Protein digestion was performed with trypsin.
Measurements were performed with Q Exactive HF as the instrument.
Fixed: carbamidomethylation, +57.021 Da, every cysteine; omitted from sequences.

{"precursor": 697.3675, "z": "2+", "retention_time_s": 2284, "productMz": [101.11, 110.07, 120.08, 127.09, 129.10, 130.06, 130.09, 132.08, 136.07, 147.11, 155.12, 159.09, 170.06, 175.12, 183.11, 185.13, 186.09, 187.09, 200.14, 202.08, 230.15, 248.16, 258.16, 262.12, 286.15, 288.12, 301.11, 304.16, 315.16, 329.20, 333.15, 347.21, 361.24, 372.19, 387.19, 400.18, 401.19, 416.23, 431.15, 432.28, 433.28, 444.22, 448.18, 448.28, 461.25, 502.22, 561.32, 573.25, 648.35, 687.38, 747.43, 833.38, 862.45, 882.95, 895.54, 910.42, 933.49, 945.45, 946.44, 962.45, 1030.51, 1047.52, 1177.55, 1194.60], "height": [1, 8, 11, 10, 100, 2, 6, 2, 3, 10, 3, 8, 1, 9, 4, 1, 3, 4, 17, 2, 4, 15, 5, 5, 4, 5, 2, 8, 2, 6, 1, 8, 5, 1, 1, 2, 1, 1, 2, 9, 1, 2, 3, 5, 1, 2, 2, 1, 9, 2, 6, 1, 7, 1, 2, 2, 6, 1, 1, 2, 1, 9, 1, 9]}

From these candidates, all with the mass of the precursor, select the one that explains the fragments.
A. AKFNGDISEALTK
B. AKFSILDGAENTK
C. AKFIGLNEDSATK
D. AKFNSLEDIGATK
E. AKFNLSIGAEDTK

AKFNGDISEALTK, labeled A.

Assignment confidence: 99%
Peaks accounted for: 101.11 imm. K | 120.08 imm. F | 129.10 y1-H2O+ | 130.09 y1-NH3+ | 147.11 y1+ | 183.11 b2-NH3+ | 200.14 b2+ | 230.15 y2-H2O+ | 248.16 y2+ | 288.12 SEA internal | 329.20 b3-H2O+ | 347.21 b3+ | 361.24 y3+ | 400.18 NGDI internal | 432.28 y4+ | 444.22 b4-NH3+ | 461.25 b4+ | 561.32 y5+ | 648.35 y6+ | 933.49 y9+ | 962.45 b9+ | 1030.51 y10-NH3+ | 1047.52 y10+ | 1177.55 y11-NH3+ | 1194.60 y11+